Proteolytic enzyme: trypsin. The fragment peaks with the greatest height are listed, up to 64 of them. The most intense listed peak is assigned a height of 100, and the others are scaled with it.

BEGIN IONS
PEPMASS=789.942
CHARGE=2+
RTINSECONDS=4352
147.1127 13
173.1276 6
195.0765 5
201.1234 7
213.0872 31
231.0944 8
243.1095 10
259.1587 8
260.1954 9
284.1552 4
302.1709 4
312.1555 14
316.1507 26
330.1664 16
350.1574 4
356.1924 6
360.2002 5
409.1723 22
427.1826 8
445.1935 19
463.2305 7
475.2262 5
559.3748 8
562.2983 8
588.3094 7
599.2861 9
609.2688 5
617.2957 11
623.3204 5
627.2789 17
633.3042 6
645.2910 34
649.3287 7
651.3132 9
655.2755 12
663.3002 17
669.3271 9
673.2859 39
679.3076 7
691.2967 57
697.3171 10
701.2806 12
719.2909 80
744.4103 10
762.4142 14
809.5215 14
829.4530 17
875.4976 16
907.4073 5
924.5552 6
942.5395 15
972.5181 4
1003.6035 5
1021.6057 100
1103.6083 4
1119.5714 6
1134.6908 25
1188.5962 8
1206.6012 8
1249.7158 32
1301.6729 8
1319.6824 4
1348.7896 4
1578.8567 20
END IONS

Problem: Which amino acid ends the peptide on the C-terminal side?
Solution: Lysine (K).

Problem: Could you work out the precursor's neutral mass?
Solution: Take the m/z, subtract 1.00728, multiply what remains by 2, and you get 1577.869 Da.

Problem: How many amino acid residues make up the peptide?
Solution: 14 residues long.

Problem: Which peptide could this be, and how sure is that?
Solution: [+42.0106]-STVDLPDHLVSLLK - very high

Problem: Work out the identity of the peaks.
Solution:
147.1127  y1
213.0872  b2-18
231.0944  b2
260.1954  y2
302.1709  a3
312.1555  b3-18
316.1507  int(TVD)
330.1664  b3
427.1826  b4-18
445.1935  b4
463.2305  int(LPDH)
559.3748  y5
562.2983  int(PDHLV)
649.3287  int(PDHLVS)
809.5215  y7
907.4073  b8
924.5552  y8
1003.6035  y9-18
1021.6057  y9
1119.5714  b10
1134.6908  y10
1188.5962  b11-18
1206.6012  b11
1249.7158  y11
1301.6729  b12-18
1319.6824  b12
1348.7896  y12